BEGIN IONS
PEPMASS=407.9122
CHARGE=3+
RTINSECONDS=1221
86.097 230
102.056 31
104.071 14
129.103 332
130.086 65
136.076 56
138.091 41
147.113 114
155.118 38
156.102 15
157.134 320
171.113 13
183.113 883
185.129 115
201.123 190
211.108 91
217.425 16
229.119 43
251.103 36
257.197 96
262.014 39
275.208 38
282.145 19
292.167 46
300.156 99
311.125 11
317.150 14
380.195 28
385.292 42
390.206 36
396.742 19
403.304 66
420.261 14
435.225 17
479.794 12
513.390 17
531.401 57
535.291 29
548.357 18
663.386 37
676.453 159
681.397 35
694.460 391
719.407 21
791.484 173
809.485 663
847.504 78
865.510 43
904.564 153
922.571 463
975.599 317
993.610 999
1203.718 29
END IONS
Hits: {"EVALDYKKKK": "99%"}
Mods: none
Calculated mass: 1220.7129 Da
Error: +1.6 ppm
Explained intensity: 77%
Taxon: Homo sapiens
Residues the ladder does not order: E1-V2
Annotation:
86.097  imm(L/I)
102.056  a1
129.103  y1-H2O
130.086  y1-NH3
136.076  imm(Y)
147.113  y1
157.134  internal-AL-CO
171.113  internal-VA
185.129  internal-AL
201.123  a2
211.108  b2-H2O
229.119  b2
257.197  y2-H2O
275.208  y2
282.145  b3-H2O
292.167  internal-YK
300.156  b3
385.292  y3-H2O
403.304  y3
420.261  internal-YKK
513.390  y4-H2O
531.401  y4
535.291  internal-DYKK
548.357  internal-YKKK
694.460  y5
791.484  y6-H2O
809.485  y6
904.564  y7-H2O
922.571  y7
975.599  y8-H2O
993.610  y8

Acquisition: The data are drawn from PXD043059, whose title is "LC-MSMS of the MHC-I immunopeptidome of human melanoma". Sampled organism(s): Homo sapiens. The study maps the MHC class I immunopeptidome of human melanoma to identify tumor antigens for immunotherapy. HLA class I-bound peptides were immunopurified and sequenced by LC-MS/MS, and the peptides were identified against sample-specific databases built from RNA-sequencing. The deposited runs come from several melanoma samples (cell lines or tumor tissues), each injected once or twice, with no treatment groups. No protease digestion was performed before the peptides were measured. The mass spectrometer was orbitrap.